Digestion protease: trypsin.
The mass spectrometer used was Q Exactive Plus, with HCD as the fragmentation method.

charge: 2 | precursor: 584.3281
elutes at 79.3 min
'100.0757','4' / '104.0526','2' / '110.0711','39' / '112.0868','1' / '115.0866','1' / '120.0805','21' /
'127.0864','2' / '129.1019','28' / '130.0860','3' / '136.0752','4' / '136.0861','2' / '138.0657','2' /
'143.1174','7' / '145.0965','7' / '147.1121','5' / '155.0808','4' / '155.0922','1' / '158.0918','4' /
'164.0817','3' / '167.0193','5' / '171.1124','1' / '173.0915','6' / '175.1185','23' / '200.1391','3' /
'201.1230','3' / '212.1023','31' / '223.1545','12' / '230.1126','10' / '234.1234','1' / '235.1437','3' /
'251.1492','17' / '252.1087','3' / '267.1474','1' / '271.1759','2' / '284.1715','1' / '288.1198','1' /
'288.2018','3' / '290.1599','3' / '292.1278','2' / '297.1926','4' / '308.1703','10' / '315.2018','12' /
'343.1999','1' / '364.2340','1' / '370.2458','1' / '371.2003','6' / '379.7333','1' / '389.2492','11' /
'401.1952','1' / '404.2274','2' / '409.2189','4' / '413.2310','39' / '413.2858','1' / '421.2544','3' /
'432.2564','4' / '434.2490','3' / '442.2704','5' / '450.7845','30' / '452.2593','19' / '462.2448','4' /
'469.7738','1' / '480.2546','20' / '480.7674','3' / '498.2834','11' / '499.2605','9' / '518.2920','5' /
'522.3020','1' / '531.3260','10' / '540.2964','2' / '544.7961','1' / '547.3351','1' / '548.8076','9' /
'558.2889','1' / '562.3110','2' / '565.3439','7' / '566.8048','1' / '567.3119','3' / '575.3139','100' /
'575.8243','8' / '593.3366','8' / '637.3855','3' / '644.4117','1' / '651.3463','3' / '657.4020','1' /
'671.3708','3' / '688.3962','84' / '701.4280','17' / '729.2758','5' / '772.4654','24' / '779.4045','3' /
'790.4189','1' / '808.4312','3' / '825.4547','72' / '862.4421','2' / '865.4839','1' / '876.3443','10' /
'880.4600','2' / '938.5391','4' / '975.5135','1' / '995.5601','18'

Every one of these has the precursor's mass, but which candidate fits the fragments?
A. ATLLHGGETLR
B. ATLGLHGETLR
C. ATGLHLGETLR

The answer is C.

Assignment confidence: firm
Marked peaks: 175.1185 [y1], 288.2018 [y2], 389.2492 [y3], 518.2920 [y4], 575.3139 [y5], 688.3962 [y6], 825.4547 [y7], 413.2310 [y7(2+)], 938.5391 [y8], 469.7738 [y8(2+)], 995.5601 [y9], 498.2834 [y9(2+)], 548.8076 [y10(2+)], 173.0915 [b2], 230.1126 [b3], 343.1999 [b4], 480.2546 [b5], 593.3366 [b6], 779.4045 [b8], 158.0918 [y1-NH3], 271.1759 [y2-NH3], 558.2889 [y5-NH3], 671.3708 [y6-NH3], 808.4312 [y7-NH3], 404.2274 [y7-H2O(2+)], 540.2964 [y10-NH3(2+)], 155.0808 [b2-H2O], 212.1023 [b3-H2O], 462.2448 [b5-H2O], 862.4421 [b9-H2O], 975.5135 [b10-H2O], 145.0965 [a2], 315.2018 [a4], 452.2593 [a5], 565.3439 [a6], 143.1174 [int(GL-CO)], 171.1124 [int(GL)], 223.1545 [int(LH-CO)], 251.1492 [int(LH)], 288.1198 [int(GET)], 308.1703 [int(GLH)], 364.2340 [int(LHL)], 409.2189 [int(TGLH)], 421.2544 [int(GLHL)], 110.0711 [imm. H], 112.0868 [imm. R-NH3]